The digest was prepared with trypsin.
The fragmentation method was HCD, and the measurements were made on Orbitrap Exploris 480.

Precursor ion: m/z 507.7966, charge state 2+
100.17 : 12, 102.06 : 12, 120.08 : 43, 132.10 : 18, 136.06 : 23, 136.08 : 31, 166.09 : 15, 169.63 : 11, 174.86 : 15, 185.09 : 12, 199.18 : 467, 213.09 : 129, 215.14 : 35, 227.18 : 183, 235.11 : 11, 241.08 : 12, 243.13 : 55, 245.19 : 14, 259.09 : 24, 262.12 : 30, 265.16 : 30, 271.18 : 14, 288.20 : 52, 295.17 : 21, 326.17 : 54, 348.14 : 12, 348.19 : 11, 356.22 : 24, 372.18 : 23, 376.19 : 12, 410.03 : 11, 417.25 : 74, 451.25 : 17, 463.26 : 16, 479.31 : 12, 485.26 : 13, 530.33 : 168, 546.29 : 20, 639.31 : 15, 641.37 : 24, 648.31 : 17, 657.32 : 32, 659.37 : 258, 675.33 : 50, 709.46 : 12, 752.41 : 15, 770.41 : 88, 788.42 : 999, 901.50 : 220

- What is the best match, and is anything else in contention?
  LLEELERL
Assignment confidence: 0.99

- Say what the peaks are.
  788.42 [y(6)] | 199.18 [a(2)] | 659.37 [y(5)] | 901.50 [y(7)] | 227.18 [b(2)] | 530.33 [y(4)] | 770.41 [y(6)-H2O] | 417.25 [y(3)] | 243.13 [internal-LE] | 288.20 [y(2)] | 215.14 [internal-LE-CO] | 641.37 [y(5)-H2O] | 259.09 [internal-EE] | 356.22 [b(3)] | 372.18 [internal-LEE] | 132.10 [y(1)] | 451.25 [y(7)^2+] | 271.18 [y(2)-NH3] | 485.26 [b(4)] | 102.06 [immonium E] | 241.08 [internal-EE-H2O]